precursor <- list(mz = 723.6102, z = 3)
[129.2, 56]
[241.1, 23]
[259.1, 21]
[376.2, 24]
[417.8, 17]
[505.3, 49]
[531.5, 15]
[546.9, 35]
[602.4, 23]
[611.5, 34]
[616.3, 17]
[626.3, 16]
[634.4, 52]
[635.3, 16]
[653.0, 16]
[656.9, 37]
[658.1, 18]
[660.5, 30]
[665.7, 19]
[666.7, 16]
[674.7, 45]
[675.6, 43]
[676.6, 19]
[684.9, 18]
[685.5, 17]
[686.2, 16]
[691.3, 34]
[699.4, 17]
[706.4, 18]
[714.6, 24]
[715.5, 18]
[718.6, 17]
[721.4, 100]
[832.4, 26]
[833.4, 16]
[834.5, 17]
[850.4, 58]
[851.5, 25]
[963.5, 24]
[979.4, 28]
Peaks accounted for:
y3+ +NSR: 376.2
y4+ +E: 505.3
y5+ +E: 634.4
y6+ +S: 721.4
y7+ +E: 850.4
y8+ +E: 979.4
b2++ +KK: 129.2
b8++: 531.5
b10++ +EE: 660.5
b16+++: 665.7
y5-H2O+: 616.3
y7-H2O+: 832.4
b7-H3PO4++: 417.8
b8-H3PO4+: 963.5
b9-H3PO4++: 546.9
b10-H3PO4++: 611.5
precursor-H3PO4+++: 691.3
y5+ isotope: 635.3
y7+ isotope: 851.5
Proposed peptide: KKYS[Phospho]DDDEEEESEENSR
Estimated confidence: near certain
Formula: C82H126N23O44P; Monoisotopic mass: 2167.8067 Da; Error: +1.0 ppm; Cleavages seen: 9 of 16; Organism: Homo sapiens; Residues whose order the peaks leave open: Y3-E8, N15-S16

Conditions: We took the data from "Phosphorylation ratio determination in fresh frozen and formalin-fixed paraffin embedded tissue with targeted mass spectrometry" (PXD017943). Organism: Homo sapiens. Conditions of this sample: material: fresh frozen brain tissue; clinical group: normal brain. The peptides were measured on Orbitrap Fusion Lumos. Fragment m/z values are accurate only to about 0.5.